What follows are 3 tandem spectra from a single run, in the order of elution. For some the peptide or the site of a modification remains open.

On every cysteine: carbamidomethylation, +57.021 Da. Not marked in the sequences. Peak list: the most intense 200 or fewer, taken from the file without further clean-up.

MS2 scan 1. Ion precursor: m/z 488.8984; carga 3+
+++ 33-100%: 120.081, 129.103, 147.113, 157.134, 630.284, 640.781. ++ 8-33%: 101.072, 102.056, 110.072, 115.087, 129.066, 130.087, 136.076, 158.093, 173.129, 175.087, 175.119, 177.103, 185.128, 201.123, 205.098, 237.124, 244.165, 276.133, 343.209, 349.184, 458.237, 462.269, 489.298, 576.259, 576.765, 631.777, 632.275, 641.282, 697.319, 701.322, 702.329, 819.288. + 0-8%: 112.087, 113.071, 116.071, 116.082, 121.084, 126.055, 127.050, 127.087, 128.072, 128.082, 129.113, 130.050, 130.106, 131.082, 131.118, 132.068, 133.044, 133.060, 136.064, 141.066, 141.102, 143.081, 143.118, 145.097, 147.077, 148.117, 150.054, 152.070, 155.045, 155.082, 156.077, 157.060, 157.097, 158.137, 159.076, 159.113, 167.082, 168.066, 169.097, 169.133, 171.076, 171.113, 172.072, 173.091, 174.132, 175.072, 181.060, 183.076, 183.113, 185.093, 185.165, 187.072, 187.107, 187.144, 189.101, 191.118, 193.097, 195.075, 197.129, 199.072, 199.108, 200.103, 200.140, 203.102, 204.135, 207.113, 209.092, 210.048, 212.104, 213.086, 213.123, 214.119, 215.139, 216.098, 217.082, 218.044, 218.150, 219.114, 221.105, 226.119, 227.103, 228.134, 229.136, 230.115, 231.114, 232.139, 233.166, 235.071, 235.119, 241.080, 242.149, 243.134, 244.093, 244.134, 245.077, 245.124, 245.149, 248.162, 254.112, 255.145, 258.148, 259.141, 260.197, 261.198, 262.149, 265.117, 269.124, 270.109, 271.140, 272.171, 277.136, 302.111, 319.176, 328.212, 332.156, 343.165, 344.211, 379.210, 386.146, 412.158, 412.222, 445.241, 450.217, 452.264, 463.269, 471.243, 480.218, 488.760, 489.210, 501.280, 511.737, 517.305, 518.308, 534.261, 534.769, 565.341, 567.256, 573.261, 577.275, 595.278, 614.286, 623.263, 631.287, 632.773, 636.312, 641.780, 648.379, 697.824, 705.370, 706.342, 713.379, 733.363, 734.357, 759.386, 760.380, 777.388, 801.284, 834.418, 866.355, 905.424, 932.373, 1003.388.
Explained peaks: immonium E = 102.056, immonium R-17 = 112.087, immonium R = 129.113, immonium C(cam) = 133.044, a2 = 157.134, y1-17 = 158.093, a2 13C = 158.137, y1 = 175.119, b2 = 185.128, y2-17 = 245.124, y2 = 262.149, y3-17 = 332.156, y3 = 349.184, y4-17 = 445.241, y4 = 462.269, y4 13C = 463.269, y8(2+) = 511.737, y9-18(2+) = 567.256, y9(2+) = 576.259, y9(2+) 13C = 576.765, y10-18(2+) = 631.777, y10-18(2+) 13C = 632.275, y10-18(2+) 13C2 = 632.773, y10(2+) = 640.781, y10(2+) 13C = 641.282, y10(2+) 13C2 = 641.780, y11(2+) = 697.319, y11(2+) 13C = 697.824, y6 = 706.342
Shortlist:
* ALEERCEDLSSR - confident

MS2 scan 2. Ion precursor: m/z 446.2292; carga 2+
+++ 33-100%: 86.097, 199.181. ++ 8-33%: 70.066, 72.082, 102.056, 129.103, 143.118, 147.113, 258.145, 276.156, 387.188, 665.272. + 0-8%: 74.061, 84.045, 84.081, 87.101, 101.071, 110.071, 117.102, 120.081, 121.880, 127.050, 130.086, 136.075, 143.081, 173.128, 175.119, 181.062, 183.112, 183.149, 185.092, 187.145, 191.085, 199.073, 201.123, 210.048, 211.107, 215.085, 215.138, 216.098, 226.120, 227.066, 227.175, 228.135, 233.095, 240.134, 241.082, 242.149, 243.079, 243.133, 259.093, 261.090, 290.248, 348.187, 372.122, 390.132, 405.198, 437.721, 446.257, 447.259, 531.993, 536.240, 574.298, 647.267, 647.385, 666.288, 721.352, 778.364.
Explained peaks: immonium E-18 = 84.045, immonium K-17 = 84.081, immonium L/I = 86.097, immonium L/I 13C = 87.101, immonium E = 102.056, y1-18 = 129.103, y1-17 = 130.086, y1 = 147.113, a2 = 199.181, int(IE-28) = 215.138, b2 = 227.175, int(EM-28) = 233.095, int(EE-18) = 241.082, int(EM-18) = 243.079, int(IE) = 243.133, y2-18 = 258.145, int(EE) = 259.093, int(EM) = 261.090, y2 = 276.156, int(EME-18) = 372.122, y3-18 = 387.188, int(EME) = 390.132, y3 = 405.198, parent-17(2+) = 437.721, y4 = 536.240, y5-18 = 647.267, y5 = 665.272, y6 = 778.364
Shortlist:
* LIEMEEK - probable

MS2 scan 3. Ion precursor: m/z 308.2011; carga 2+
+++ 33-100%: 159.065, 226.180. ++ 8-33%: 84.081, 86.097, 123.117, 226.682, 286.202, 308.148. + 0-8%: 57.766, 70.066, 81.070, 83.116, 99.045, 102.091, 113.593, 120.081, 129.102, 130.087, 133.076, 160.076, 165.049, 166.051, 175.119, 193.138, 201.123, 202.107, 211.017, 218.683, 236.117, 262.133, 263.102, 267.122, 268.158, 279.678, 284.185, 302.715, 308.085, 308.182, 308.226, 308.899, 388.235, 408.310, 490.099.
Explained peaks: no assignments
Shortlist: no confident match

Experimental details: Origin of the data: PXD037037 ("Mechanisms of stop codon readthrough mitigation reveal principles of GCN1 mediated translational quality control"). Species listed for the study: Caenorhabditis elegans and Homo sapiens. enzyme=trypsin. Instrument: Q Exactive HF, HCD.